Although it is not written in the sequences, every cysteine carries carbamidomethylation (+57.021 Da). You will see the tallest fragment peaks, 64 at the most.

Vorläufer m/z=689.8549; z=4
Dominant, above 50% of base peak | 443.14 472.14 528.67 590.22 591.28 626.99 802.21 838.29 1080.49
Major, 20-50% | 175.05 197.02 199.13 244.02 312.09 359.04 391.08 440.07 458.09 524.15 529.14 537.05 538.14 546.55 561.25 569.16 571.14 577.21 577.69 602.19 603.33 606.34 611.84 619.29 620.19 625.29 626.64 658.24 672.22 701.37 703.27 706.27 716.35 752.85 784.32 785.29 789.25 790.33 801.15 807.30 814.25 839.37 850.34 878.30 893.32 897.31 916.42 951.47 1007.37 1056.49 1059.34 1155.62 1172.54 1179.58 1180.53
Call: RSDIFSTAENNQTLVEIHVIQGER
Confidence in the match: 99%
Precursor error: +0.6 ppm; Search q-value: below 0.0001; Protein: Chaperone protein DnaK (dnaK, Q10XJ2)
Explained peaks: 175.05 = y1; 244.02 = b2; 359.04 = b3; 472.14 = b4; 561.25 = b10²⁺; 590.22 = y10²⁺; 602.19 = y5; 619.29 = b5; 626.99 = y16³⁺; 701.37 = y6; 706.27 = b6; 752.85 = y13-NH3²⁺ or y13-H2O²⁺; 789.25 = b14²⁺ or b7-H2O; 807.30 = b7; 838.29 = y7; 839.37 = y7 isotope; 878.30 = b8; 951.47 = y8; 1007.37 = b9; 1080.49 = y9; 1179.58 = y10; 1180.53 = y10 isotope

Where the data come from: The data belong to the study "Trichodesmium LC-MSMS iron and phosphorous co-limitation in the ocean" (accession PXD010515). Species of origin: Trichodesmium erythraeum IMS101. Sample details: strain: IMS101. The enzyme used for digestion was trypsin. What were the spectra measured on? Orbitrap Fusion. The fragment scans are low resolution (about ±0.5 m/z).